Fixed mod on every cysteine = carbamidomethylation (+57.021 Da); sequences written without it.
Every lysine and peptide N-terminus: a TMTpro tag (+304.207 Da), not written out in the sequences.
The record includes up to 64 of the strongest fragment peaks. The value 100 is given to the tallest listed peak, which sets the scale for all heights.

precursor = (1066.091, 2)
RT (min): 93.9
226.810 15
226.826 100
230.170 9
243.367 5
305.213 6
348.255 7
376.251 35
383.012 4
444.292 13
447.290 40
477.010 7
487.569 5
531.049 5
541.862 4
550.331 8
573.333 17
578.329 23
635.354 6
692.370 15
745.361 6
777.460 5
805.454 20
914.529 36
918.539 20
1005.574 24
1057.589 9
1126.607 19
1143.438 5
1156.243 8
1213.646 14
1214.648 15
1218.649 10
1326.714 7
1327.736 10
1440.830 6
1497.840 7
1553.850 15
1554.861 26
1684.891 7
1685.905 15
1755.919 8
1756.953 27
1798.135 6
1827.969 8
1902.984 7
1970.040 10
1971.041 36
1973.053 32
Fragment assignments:
* 444.29 = y4
* 573.33 = y5 +E
* 914.53 = y8 +IVE
* 1126.61 = y10 +PD
* 1213.65 = y11 +S
* 1326.71 = y12 +L
* 1553.85 = y15 +GGL
* 1684.89 = y16 +M
* 1755.92 = y17 +A
* 376.25 = b1 +A
* 447.29 = b2 +A
* 578.33 = b3 +M
* 635.35 = b4 +G
* 692.37 = b5 +G
* 805.45 = b6 +L
* 918.54 = b7 +L
* 1005.57 = b8 +S
* 348.26 = a1
* 550.33 = a3
* 777.46 = a6
* 305.21 = intact tag
* 1214.65 = y11 isotope
* 1554.86 = y15 isotope
Candidates: {"AAMGGLLSPDIVEEVLGR": "99%"}
Theoretical neutral mass: 2130.1679 Da
Bond coverage: 11 of 17
Taxon: Bdellovibrio bacteriovorus
Neutral mass: 2130.167 Da
Residues whose order the peaks leave open: P9-D10, I11-E13, V15-R18

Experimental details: Species sampled: Bdellovibrio bacteriovorus HD100. Sample conditions: strain: HD100 and K-12 MG1655; material: cell pellet; genotype: wild type; medium: Ca/HEPES buffer. Protease: trypsin. Acquired on Orbitrap Fusion Lumos.